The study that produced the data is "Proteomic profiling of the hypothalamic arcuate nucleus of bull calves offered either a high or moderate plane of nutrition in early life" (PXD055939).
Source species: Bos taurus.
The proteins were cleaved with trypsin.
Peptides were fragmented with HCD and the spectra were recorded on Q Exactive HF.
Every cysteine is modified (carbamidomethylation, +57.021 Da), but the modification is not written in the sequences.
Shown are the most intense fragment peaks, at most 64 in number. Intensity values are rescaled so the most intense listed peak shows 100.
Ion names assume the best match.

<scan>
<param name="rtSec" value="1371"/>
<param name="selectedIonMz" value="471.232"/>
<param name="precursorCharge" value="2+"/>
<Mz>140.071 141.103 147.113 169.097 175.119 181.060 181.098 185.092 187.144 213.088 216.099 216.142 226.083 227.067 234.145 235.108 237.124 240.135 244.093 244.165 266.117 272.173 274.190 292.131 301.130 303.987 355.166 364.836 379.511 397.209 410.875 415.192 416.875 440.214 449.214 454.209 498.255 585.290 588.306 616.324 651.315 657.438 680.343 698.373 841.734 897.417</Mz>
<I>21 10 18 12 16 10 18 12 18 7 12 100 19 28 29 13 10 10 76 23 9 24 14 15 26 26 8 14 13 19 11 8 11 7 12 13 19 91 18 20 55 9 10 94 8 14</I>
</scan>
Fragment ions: 147.11: y1, 234.15: y2, 397.21: y3, 498.26: y4, 585.29: y5, 698.37: y6, 244.09: b2, 226.08: b2-H2O, 227.07: b2-NH3, 216.10: a2
Rank 1: DQLSTYSK (99%)
Modified residues: none | Chemical formula: C40H64N10O16 | Explained intensity: 39% | Bond coverage: 6 of 7 | Protein: Elongation factor Ts, mitochondrial (TSFM, P43896) | Species: Bos taurus | Measured neutral mass: 940.449 Da | Residues whose order the peaks leave open: D1-Q2